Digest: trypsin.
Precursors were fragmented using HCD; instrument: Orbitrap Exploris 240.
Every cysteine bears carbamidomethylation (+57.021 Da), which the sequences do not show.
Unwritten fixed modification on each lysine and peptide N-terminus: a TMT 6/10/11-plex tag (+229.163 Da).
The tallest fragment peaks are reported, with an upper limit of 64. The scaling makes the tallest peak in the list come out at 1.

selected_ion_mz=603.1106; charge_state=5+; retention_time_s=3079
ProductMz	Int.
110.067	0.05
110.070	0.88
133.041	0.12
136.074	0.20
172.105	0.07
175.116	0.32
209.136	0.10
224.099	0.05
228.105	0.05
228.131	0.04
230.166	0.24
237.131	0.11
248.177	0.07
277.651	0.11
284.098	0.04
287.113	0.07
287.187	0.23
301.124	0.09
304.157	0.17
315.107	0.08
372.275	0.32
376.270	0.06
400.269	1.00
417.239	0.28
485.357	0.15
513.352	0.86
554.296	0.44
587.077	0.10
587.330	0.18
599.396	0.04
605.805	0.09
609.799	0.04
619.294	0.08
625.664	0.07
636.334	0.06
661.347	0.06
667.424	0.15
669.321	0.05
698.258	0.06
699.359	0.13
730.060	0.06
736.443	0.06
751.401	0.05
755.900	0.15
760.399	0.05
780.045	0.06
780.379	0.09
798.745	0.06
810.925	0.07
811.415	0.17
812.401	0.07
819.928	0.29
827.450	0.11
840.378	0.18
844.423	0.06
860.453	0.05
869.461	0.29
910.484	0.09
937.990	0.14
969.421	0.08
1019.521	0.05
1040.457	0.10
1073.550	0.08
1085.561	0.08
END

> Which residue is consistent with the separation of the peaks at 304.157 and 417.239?
Difference 113.082, in line with leucine or isoleucine (L/I) (residue mass 113.084).

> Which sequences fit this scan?
  GLLPGCM[Oxidation]YHVQLKAEGNDHIER (0.99)

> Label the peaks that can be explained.
175.116 (y1) | 304.157 (y2) | 417.239 (y3) | 554.296 (y4) | 277.651 (y4++) | 669.321 (y5) | 840.378 (y7) | 969.421 (y8) | 1040.457 (y9) | 699.359 (y10++) | 755.900 (y11++) | 819.928 (y12++) | 869.461 (y13++) | 937.990 (y14++) | 625.664 (y14+++) | 1019.521 (y15++) | 287.187 (b1) | 400.269 (b2) | 513.352 (b3) | 667.424 (b5) | 827.450 (b6) | 810.925 (y12-H2O++) | 811.415 (y12-NH3++) | 860.453 (y13-H2O++) | 910.484 (b7-CH4SO) | 1073.550 (b8-CH4SO) | 372.275 (a2) | 485.357 (a3) | 209.136 (internal HV-CO) | 228.131 (internal VQ) | 237.131 (internal HV) | 301.124 (internal YH) | 315.107 (internal PGC) | 599.396 (internal QLK) | 110.070 (Imm-H) | 133.041 (Imm-C(cam)) | 136.074 (Imm-Y) | 230.166 (whole tag)

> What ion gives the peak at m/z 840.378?
The ion y7 gives the peak at m/z 840.378; it corresponds to the last 7 residues (GNDHIER), charge 1+.

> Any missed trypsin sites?
Number missed: 1, directly after K13.

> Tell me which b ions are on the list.
b1, b2, b3, b5 and b6.